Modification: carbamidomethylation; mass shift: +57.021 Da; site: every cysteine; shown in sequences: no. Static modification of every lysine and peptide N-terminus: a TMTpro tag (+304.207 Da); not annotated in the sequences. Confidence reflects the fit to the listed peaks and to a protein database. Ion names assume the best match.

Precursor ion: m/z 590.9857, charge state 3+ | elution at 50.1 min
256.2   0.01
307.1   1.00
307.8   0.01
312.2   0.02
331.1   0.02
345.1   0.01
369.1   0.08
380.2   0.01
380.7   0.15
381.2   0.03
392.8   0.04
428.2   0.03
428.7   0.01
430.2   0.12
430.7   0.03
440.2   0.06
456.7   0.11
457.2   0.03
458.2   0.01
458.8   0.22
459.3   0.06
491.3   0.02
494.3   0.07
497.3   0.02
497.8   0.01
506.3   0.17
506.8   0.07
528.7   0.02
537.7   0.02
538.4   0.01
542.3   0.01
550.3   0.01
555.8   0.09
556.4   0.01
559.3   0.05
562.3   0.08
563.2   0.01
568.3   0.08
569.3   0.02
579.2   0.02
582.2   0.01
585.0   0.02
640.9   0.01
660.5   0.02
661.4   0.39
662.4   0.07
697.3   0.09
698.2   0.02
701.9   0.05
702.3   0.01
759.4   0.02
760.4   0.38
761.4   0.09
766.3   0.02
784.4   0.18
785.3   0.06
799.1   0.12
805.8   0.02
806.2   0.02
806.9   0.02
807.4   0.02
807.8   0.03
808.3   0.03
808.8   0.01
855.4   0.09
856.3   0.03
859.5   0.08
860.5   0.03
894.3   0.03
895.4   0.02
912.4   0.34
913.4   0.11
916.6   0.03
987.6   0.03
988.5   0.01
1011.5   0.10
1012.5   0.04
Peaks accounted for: y2 312.2; y3 369.1; y4 440.2; y5 568.3; y6 697.3; y7 784.4; y7++ 392.8; y8 855.4; y8++ 428.2; y9 912.4; y9++ 456.7; y10 1011.5; y10++ 506.3; y11++ 555.8; b2 491.3; b3 562.3; b4 661.4; b5 760.4; b5++ 380.7; b6 859.5; b6++ 430.2; b7 916.6; b7++ 458.8; b8 987.6; b8++ 494.3; b12++ 701.9; b14++ 799.1; b3 isotope 563.2; y5 isotope 569.3; b4 isotope 662.4; y6 isotope 698.2; b5 isotope 761.4; y7 isotope 785.3; y8 isotope 856.3; b6 isotope 860.5; y9 isotope 913.4; b8 isotope 988.5; y10 isotope 1012.5
Candidate peptides:
  ADAVVVGASEQAGHR (0.99)
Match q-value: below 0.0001 | Residues whose order the peaks leave open: A1-D2

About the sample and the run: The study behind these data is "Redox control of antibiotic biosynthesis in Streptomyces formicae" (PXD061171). The sample under study is from Streptomyces formicae. Experimental condition: material: whole-cell biomass; medium: SFM agar; time: 5 days growth. enzyme=trypsin. How were the spectra acquired? On Orbitrap Eclipse, using CID. Fragment masses are of low resolution, good to about 0.5 m/z.